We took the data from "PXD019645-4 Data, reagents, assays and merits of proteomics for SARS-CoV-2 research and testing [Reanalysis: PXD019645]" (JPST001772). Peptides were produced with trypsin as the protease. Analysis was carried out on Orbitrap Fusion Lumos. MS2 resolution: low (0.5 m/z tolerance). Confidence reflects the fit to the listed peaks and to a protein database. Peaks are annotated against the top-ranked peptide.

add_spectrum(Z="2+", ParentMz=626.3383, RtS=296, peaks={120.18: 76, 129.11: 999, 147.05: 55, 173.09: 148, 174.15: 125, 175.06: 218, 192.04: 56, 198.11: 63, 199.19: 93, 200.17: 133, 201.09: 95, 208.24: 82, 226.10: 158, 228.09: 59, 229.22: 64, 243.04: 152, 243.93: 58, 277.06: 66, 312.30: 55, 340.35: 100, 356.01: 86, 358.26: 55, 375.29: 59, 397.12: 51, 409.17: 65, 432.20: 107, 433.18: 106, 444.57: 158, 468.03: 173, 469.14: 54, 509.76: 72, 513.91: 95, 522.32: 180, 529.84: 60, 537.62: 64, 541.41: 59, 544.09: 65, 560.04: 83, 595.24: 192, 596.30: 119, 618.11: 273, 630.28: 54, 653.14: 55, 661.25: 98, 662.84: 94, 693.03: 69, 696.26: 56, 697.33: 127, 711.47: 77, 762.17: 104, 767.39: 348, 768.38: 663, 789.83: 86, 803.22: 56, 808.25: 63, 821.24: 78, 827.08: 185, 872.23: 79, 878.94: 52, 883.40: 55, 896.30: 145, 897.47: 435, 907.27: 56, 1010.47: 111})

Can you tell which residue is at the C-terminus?
Arginine, R.

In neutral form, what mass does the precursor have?
The m/z less the proton mass (1.00728), all multiplied by 2, is 1250.662 Da.

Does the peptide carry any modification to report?
None to report.

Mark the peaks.
767.39 y7 | 175.06 y1 | 595.24 y5 | 226.10 b2-17 | 243.04 b2 | 896.30 y8 | 432.20 y4 | 696.26 y6

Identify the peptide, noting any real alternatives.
{"KNLEATYGTVR": 0.99}

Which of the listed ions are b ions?
b2.

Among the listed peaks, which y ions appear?
y1, y4, y5, y6, y7 and y8.

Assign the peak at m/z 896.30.
The annotation at m/z 896.30 is y8, which stands for the last 8 residues (EATYGTVR), charge 1+.